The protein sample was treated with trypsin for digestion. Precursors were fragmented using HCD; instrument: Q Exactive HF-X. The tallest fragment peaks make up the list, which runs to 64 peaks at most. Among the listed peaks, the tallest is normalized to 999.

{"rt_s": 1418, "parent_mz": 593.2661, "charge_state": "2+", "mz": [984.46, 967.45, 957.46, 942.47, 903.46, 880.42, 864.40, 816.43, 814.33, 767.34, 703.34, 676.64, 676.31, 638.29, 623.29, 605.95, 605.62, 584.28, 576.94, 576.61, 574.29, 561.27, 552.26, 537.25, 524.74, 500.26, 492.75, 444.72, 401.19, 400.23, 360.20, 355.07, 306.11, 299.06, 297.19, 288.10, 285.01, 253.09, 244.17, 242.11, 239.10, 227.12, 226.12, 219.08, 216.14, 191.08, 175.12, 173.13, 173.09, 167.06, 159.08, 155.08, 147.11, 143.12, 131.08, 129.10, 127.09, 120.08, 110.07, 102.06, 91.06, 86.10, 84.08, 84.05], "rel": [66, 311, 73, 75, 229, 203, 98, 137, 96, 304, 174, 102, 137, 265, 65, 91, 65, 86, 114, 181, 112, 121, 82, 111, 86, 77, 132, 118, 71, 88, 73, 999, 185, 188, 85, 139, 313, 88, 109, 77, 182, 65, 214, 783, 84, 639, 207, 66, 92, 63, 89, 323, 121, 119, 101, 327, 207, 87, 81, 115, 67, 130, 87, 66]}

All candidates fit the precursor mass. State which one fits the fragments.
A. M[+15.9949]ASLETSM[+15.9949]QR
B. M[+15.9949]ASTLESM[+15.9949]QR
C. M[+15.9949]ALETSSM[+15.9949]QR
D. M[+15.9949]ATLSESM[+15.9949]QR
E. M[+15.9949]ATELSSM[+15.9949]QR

M[+15.9949]ASLETSM[+15.9949]QR, option A. Matched b and y ions: 8 for A, 6 for B, 4 for C, 4 for D and 4 for E.

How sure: 0.99
Peak identities: 84.05: imm(E-18) | 86.10: imm(L/I) | 102.06: imm(E) | 155.08: b(2)-64 | 175.12: y(1) | 191.08: a(2) | 219.08: b(2) | 242.11: b(3)-64 | 288.10: b(3)-18 | 306.11: b(3) | 401.19: b(4)-18 | 537.25: y(4) | 561.27: parent-64(2+) | 574.29: y(5)-64 | 638.29: y(5) | 703.34: y(6)-64 | 767.34: y(6) | 816.43: y(7)-64 | 880.42: y(7) | 903.46: y(8)-64 | 967.45: y(8)